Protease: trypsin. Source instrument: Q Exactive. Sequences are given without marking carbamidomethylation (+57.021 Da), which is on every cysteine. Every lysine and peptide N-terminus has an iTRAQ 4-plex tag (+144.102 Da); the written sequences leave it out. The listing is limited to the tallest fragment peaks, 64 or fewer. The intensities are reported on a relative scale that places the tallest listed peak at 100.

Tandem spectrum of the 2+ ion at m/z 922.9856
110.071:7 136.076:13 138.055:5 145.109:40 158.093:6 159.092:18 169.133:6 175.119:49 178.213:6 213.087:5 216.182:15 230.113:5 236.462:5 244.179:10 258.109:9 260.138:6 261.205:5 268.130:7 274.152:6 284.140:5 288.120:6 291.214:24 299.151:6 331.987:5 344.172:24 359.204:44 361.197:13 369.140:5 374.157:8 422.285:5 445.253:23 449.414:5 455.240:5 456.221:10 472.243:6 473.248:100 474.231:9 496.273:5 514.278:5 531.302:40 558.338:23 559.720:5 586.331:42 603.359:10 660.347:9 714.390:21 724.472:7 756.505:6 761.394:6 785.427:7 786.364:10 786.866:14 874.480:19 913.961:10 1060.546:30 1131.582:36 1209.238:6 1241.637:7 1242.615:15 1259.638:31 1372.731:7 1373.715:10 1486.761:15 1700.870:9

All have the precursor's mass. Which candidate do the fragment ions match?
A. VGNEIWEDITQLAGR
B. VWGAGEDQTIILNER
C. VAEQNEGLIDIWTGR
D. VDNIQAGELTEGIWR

The answer is VDNIQAGELTEGIWR, option D. How many b and y ions match? 2 for A, 2 for B, 2 for C and 17 for D.

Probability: 0.99
Interpreted peaks: tag ion = 145.109 | y1-NH3 = 158.093 | imm. W = 159.092 | y1 = 175.119 | a1 = 216.182 | b1 = 244.179 | int AGE = 258.109 | int TEG = 288.120 | y2-NH3 = 344.172 | b2 = 359.204 | y2 = 361.197 | a3 = 445.253 | b3-H2O = 455.240 | b3-NH3 = 456.221 | b3 = 473.248 | y4-NH3 = 514.278 | y4 = 531.302 | a4 = 558.338 | b4 = 586.331 | y5 = 660.347 | b5 = 714.390 | y6 = 761.394 | b6 = 785.427 | y7 = 874.480 | y9 = 1060.546 | y10 = 1131.582 | y11-H2O = 1241.637 | y11-NH3 = 1242.615 | y11 = 1259.638 | y12 = 1372.731 | y13 = 1486.761